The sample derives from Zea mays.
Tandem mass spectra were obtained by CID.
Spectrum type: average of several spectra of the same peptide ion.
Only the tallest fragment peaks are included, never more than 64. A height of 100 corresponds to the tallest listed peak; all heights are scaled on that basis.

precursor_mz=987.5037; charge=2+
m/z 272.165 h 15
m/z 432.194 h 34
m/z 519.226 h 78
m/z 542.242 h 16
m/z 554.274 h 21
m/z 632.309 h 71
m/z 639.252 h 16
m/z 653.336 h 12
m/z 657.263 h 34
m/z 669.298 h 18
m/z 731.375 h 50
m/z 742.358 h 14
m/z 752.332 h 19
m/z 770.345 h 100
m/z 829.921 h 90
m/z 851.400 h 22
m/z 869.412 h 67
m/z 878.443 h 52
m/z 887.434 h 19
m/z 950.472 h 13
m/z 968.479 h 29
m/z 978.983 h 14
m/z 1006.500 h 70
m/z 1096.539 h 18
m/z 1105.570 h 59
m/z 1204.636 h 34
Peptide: SLDPEDIVVQFVISC[+57.0215]PR
Est. probability: 99%
Chemical formula: C87H140N22O28S | Monoisotopic mass: 1972.9928 Da | Bond coverage: 13 of 16
Ion assignments: 272.17 -> y2 | 432.19 -> y3 | 519.23 -> y4 | 542.24 -> b5 | 554.27 -> int(PEDIV) | 632.31 -> y5 | 639.25 -> b6-H2O | 653.34 -> int(PEDIVV) | 657.26 -> b6 | 731.38 -> y6 | 742.36 -> a7 | 752.33 -> b7-H2O | 770.35 -> b7 | 829.92 -> y14^2 | 851.40 -> b8-H2O | 869.41 -> b8 | 878.44 -> y7 | 887.43 -> y15^2 | 950.47 -> b9-H2O | 968.48 -> b9 | 978.98 -> precursor-NH3^2 | 1006.50 -> y8 | 1096.54 -> b10 | 1105.57 -> y9 | 1204.64 -> y10